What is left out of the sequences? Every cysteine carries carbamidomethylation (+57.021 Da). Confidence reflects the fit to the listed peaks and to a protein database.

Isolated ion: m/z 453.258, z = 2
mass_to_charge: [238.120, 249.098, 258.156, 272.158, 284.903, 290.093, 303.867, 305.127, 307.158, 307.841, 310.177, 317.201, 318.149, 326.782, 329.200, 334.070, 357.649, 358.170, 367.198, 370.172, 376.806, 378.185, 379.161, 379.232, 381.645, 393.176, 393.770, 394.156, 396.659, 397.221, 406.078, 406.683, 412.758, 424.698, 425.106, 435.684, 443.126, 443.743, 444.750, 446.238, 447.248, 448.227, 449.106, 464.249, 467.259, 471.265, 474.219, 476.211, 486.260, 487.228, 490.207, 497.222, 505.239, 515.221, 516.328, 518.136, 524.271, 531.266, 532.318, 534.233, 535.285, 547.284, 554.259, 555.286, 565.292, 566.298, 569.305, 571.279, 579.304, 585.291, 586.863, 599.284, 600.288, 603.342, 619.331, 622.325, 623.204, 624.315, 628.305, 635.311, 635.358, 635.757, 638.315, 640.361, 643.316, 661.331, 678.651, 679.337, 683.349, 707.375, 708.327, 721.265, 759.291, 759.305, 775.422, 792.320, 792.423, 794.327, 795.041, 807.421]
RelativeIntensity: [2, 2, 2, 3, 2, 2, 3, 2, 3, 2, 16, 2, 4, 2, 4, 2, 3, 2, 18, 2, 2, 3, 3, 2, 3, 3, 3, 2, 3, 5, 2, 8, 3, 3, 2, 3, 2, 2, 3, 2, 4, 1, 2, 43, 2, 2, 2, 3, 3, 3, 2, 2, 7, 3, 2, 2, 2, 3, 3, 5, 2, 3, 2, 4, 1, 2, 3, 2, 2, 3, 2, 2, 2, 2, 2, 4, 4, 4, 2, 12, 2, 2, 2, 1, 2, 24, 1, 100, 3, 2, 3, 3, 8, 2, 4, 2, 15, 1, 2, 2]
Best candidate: LIGGTPGYK (99%)
Formula: C42H68N10O12; Theoretical neutral mass: 904.5018 Da; Explained intensity: 49%; Bond coverage: 7 of 8; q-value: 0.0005; Source protein: Uncharacterized protein (CCNA_00636, A0A0H3C692); Residues: 158-166; Measured neutral mass: 904.501 Da; Residues whose order the peaks leave open: Y8-K9
Assigned peaks: 310.177 [y_2+]; 367.198 [y_3+]; 464.249 [y_4+]; 565.292 [y_5+]; 622.325 [y_6+]; 679.337 [y_7+]; 792.423 [y_8+]; 446.238 [y_4-H2O+]; 547.284 [y_5-H2O+]; 661.331 [y_7-H2O+]; 444.750 [p-NH3++]

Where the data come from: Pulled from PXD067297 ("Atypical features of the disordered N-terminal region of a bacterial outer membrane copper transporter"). The sample material stems from Caulobacter vibrioides NA1000. The sample: strain: NA1000; medium: PYE. The protease used was trypsin. The instrument used was timsTOF Pro.